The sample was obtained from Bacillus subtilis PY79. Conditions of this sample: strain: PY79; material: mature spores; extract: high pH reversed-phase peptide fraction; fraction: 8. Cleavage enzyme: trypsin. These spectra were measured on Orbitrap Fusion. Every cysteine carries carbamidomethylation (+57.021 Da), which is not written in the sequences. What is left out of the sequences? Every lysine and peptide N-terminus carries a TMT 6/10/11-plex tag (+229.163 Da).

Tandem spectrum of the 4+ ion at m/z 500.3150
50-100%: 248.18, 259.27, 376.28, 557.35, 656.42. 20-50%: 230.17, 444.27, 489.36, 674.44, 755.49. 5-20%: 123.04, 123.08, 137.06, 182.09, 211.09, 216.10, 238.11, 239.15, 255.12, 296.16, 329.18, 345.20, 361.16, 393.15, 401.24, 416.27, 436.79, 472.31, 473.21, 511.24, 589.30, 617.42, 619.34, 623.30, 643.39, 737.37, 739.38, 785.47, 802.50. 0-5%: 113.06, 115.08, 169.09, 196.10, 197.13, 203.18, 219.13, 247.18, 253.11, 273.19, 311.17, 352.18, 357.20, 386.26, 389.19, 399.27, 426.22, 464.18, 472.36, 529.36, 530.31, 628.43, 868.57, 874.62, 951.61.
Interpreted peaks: 216.10 int(TN), 230.17 intact tag, 311.17 int(LTN-H2O), 329.18 int(LTN), 345.20 b_1, 376.28 y_1, 416.27 a_2, 444.27 b_2, 489.36 y_2, 529.36 a_3, 557.35 b_3, 617.42 y_3, 628.43 a_4, 656.42 b_4, 674.44 y_4, 755.49 b_5, 785.47 y_5-NH3, 802.50 y_5, 868.57 b_6, 951.61 b_7-H2O
Matches: {"DVIVVLTNLQGQIK": "99%"}
Calculated monoisotopic mass: 1997.2291 Da; Precursor mass error: +0.9 ppm; Bonds covered: 11 of 13; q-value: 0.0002; Precursor neutral mass: 1997.231 Da; Order taken from the database: T7-L9